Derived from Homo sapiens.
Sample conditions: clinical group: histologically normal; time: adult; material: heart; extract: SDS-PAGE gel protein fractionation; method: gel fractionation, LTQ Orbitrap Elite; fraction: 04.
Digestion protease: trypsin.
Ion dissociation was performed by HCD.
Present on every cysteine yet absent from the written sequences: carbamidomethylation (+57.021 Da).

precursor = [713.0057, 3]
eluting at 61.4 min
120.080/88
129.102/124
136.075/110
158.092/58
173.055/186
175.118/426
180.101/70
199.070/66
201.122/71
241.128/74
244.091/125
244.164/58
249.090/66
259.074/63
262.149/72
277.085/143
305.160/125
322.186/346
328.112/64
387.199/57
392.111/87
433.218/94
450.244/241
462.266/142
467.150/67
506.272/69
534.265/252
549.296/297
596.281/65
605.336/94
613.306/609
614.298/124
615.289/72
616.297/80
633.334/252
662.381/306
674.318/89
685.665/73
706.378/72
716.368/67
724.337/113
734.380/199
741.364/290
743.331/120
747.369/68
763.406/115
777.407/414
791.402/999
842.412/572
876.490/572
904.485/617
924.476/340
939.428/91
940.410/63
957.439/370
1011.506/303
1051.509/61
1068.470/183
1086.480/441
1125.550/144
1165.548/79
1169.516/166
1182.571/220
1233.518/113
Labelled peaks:
| m/z | ion |
|---|---|
| 791.402 | b7 |
| 904.485 | b8 |
| 613.306 | y4 |
| 842.412 | y6 |
| 876.490 | a8 |
| 1086.480 | y8 |
| 175.118 | y1 |
| 957.439 | y7 |
| 322.186 | y2 |
| 741.364 | y5 |
| 534.265 | b4 |
| 633.334 | b5 |
| 450.244 | y3 |
| 734.380 | b6 |
| 1068.470 | y8-H2O |
| 1169.516 | y9-CH4SO |
| 277.085 | internal M[Oxidation]E |
| 305.160 | y2-NH3 |
| 763.406 | a7 |
| 724.337 | y5-NH3 |
| 1233.518 | y9 |
| 136.075 | immonium Y |
| 433.218 | y3-NH3 |
| 605.336 | a5 |
| 939.428 | y7-H2O |
| 120.080 | immonium F |
| 392.111 | internal M[Oxidation]ED |
| 241.128 | b2-NH3 |
| 201.122 | internal VT |
| 506.272 | a4 |
| 716.368 | b6-H2O |
| 249.090 | internal M[Oxidation]E-CO |
| 596.281 | y4-NH3 |
| 940.410 | y7-NH3 |
| 259.074 | internal M[Oxidation]E-H2O |
| 158.092 | y1-NH3 |
| 387.199 | b7-H2O++ |
Candidates, best first:
1) TRFEVTGLM[Oxidation]EDTQYQFR: 99%
Modifications: oxidation on M9
Calculated mass: 2135.9946 Da
Mass error: +0.3 ppm
Species: Homo sapiens
Measured neutral mass: 2135.995 Da